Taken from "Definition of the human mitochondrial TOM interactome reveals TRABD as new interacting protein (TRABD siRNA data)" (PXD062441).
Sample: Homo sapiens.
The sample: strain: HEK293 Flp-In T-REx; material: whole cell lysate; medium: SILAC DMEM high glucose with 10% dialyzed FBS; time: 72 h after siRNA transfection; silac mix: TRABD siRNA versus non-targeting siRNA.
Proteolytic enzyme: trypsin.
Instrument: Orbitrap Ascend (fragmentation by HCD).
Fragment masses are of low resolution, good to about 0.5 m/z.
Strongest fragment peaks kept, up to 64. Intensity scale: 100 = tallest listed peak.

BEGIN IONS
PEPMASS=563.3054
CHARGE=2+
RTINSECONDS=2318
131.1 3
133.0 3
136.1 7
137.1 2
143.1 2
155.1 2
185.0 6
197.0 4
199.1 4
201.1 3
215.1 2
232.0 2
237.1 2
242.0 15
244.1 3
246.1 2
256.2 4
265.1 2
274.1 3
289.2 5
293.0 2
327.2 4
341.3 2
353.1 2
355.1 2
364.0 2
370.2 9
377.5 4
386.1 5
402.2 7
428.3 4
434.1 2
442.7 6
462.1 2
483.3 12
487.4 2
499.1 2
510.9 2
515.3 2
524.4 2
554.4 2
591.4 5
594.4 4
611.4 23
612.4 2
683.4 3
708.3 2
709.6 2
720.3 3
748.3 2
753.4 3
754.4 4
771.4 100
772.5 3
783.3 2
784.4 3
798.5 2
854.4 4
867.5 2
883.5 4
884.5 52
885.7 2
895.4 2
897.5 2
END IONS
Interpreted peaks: 771.4 y6, 884.5 y7, 611.4 y5, 242.0 b3, 483.3 y4, 370.2 y3, 442.7 y7²⁺, 185.0 y1, 754.4 y6-NH3, 327.2 a4, 256.2 y2, 594.4 y5-NH3, 772.5 y6 M+1, 885.7 y7 M+1, 612.4 y5 M+1, 515.3 b5
Candidate: AGIIC(cam)QLNAR(+10)
Conf.: confident
Alternative assignments: n/a
Modified residues: carbamidomethylation on C5 and a heavy SILAC label on R10
Intensity explained: 65%
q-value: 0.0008
From protein: DNA replication licensing factor MCM4 (MCM4, P33991)
Protein positions: 601-610
Species: Homo sapiens
Order taken from the database: A1-I3